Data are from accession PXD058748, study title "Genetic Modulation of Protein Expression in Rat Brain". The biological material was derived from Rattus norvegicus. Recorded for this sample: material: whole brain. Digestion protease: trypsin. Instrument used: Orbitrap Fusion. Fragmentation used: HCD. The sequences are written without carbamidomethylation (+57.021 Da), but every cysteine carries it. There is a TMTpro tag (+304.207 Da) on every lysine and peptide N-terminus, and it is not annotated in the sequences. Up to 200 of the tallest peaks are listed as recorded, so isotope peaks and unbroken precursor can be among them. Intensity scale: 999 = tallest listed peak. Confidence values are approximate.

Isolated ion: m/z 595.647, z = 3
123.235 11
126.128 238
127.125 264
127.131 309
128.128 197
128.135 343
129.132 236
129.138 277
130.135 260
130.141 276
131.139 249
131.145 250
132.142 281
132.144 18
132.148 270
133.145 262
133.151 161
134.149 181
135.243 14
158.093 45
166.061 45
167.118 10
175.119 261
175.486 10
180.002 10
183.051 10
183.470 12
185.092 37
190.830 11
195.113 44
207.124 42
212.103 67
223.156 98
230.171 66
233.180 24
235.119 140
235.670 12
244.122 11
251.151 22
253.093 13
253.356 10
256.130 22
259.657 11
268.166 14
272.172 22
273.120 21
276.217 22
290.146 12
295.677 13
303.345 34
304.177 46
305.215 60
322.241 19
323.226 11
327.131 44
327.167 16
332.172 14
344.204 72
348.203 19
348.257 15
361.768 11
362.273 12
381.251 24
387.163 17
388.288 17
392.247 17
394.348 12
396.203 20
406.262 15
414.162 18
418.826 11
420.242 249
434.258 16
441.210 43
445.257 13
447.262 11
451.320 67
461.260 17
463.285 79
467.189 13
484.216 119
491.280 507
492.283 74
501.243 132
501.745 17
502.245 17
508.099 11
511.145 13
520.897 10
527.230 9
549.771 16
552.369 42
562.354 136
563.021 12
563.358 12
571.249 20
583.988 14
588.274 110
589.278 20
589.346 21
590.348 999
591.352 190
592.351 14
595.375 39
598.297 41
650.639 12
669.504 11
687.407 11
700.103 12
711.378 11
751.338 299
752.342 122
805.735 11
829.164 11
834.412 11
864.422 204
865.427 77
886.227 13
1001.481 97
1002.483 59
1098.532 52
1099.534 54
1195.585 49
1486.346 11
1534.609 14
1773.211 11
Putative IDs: {"DAVPPHIYSPNDR": 0.99}
Modifications: only the fixed ones | Calculated mass: 1783.9178 Da | Backbone bonds with an ion: 11 of 12 | Measured neutral mass: 1783.919 Da | Stretches of unproven order: P10-N11
Annotation: [(126.128, "tag reporter"), (127.125, "tag reporter"), (127.131, "tag reporter"), (128.128, "tag reporter"), (128.135, "tag reporter"), (129.132, "tag reporter"), (129.138, "tag reporter"), (130.135, "tag reporter"), (130.141, "tag reporter"), (131.139, "tag reporter"), (131.145, "tag reporter"), (132.142, "tag reporter"), (132.144, "tag reporter"), (132.148, "tag reporter"), (133.145, "tag reporter"), (133.151, "tag reporter"), (134.149, "tag reporter"), (158.093, "y1-NH3"), (167.118, "PP-CO internal"), (175.119, "y1"), (185.092, "SP internal"), (195.113, "PP internal"), (207.124, "PH-CO internal"), (212.103, "PN internal"), (223.156, "HI-CO internal"), (235.119, "PH internal"), (251.151, "HI internal"), (268.166, "AVP internal"), (273.120, "y2-NH3"), (290.146, "y2"), (305.215, "intact tag"), (327.131, "PND internal"), (332.172, "PPH internal"), (348.203, "PHI internal"), (387.163, "y3-NH3"), (392.247, "a1"), (414.162, "SPND internal"), (420.242, "b1"), (445.257, "PPHI internal"), (461.260, "b6++"), (463.285, "a2"), (484.216, "y4-NH3"), (491.280, "b2"), (492.283, "b2 13C"), (501.243, "y4"), (502.245, "y4 13C"), (549.771, "y9++"), (562.354, "a3"), (563.358, "a3 13C"), (571.249, "y5-NH3"), (588.274, "y5"), (589.278, "y5 13C"), (590.348, "b3"), (591.352, "b3 13C"), (592.351, "b3 13C2"), (598.297, "y10++"), (687.407, "b4"), (751.338, "y6"), (752.342, "y6 13C"), (864.422, "y7"), (865.427, "y7 13C"), (1001.481, "y8"), (1002.483, "y8 13C"), (1098.532, "y9"), (1099.534, "y9 13C"), (1195.585, "y10")]